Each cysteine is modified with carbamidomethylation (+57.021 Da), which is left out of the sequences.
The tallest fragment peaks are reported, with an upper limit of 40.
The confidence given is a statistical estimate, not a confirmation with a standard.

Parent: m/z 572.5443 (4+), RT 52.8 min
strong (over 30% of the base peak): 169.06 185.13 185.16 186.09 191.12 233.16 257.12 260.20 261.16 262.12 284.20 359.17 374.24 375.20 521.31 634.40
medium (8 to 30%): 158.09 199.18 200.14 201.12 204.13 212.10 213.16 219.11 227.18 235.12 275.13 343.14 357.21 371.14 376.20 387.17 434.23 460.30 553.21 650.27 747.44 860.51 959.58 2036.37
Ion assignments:
- 158.09: a2
- 169.06: b2-NH3
- 185.13: AI internal
- 186.09: b2
- 191.12: AF-CO internal
- 199.18: IL-CO internal
- 201.12: LS internal
- 219.11: AF internal
- 227.18: IL internal
- 235.12: PH internal
- 257.12: b3
- 260.20: y2
- 261.16: y4 2+
- 262.12: FN internal
- 275.13: HH internal
- 357.21: y3-NH3
- 374.24: y3
- 375.20: LFN internal
- 387.17: b4-NH3
- 521.31: y4
- 553.21: HHYD internal
- 634.40: y5
- 650.27: PHHYD internal
Peptide call: ANAFLSPHHYDSEAILFNIK
Confidence: probable
Modified residues: none; Chemical formula: C106H155N27O30; Monoisotopic mass: 2286.1433 Da; Precursor error: +2.1 ppm; Cleavages seen: 6 of 19; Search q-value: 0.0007; Precursor neutral mass: 2286.148 Da

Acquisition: For digestion, trypsin was used. The technique used to fragment the peptides was HCD.